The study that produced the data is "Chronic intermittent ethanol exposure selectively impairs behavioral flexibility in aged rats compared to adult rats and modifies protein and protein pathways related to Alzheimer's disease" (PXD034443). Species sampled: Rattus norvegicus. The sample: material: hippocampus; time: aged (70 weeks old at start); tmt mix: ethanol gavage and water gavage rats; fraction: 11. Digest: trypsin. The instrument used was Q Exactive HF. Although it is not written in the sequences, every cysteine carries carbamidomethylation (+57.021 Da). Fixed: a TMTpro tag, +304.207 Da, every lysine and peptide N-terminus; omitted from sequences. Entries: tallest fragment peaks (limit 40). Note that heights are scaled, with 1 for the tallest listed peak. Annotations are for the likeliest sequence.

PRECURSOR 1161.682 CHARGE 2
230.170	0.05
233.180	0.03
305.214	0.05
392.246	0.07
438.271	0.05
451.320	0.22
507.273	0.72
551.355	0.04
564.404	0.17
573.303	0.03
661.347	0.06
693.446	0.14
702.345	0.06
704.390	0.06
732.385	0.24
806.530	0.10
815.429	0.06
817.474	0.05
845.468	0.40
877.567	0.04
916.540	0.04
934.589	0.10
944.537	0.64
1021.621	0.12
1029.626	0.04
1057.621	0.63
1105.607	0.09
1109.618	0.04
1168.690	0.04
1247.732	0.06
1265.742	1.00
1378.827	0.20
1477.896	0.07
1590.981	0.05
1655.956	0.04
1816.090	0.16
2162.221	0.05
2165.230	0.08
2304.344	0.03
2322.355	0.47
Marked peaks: y1 = 451.32, y2 = 564.40, y3 = 693.45, y4 = 806.53, y5 = 877.57, y6 = 934.59, y7 = 1021.62, y8 = 1168.69, y9 = 1265.74, y10 = 1378.83, y11 = 1477.90, y12 = 1590.98, y15 = 1816.09, b1 = 392.25, b2 = 507.27, b4 = 661.35, b5 = 732.39, b6 = 845.47, b7 = 944.54, b8 = 1057.62, y9-H2O = 1247.73, a5 = 704.39, a6 = 817.47, a7 = 916.54, a8 = 1029.63, precursor = 2322.36, internal PGALV = 438.27, internal PGALVI = 551.36, internal PFSGAL = 573.30, tag ion = 305.21
Likeliest peptide: SDPGALVIPFSGALELK
Certainty: 0.99
Could also be: n/a
Mods: only the fixed ones | Monoisotopic mass: 2321.3492 Da | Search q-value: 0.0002 | From protein: Obg-like ATPase 1 (Ola1, A0JPJ7) | Position in protein: 254-270 | Neutral mass: 2321.349 Da